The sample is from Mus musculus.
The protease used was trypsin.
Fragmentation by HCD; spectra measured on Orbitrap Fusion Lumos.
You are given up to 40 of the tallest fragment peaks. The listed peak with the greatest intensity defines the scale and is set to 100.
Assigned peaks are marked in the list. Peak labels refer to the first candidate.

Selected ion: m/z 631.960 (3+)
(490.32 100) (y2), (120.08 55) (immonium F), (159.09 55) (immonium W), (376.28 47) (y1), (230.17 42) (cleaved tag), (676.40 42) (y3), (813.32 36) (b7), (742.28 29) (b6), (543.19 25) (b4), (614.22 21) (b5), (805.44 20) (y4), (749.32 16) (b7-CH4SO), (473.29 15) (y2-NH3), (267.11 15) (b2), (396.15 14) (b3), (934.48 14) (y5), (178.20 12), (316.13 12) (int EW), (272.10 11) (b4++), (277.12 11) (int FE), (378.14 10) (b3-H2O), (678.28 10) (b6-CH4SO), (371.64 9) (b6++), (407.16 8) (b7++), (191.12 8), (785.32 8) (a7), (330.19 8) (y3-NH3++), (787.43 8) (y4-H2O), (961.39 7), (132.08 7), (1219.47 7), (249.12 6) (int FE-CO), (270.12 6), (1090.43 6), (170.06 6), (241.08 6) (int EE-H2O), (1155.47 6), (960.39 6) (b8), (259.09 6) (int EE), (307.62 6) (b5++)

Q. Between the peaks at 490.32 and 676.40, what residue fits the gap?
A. Between the peaks lies a gap of 186.08, matching tryptophan (W), for which the residue mass is 186.08.

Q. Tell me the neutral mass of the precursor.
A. That works out to 1892.858 Da: (m/z − 1.00728) × 3.

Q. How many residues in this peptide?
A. 13 residues.

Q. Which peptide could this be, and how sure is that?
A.
  HEEM[+15.9949]AQAFEEWNK[+229.1629] - confident, 99%

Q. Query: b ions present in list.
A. b2, b3, b4, b5, b6, b7 and b8.

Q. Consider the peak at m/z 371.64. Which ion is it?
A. m/z 371.64 corresponds to b6++, i.e. the first 6 residues (HEEMAQ), charge 2+.

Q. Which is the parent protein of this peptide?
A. 6-phosphogluconate dehydrogenase, decarboxylating (Pgd, Q9DCD0), residues 213 to 225.

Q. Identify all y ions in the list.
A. y1, y2, y3, y4 and y5.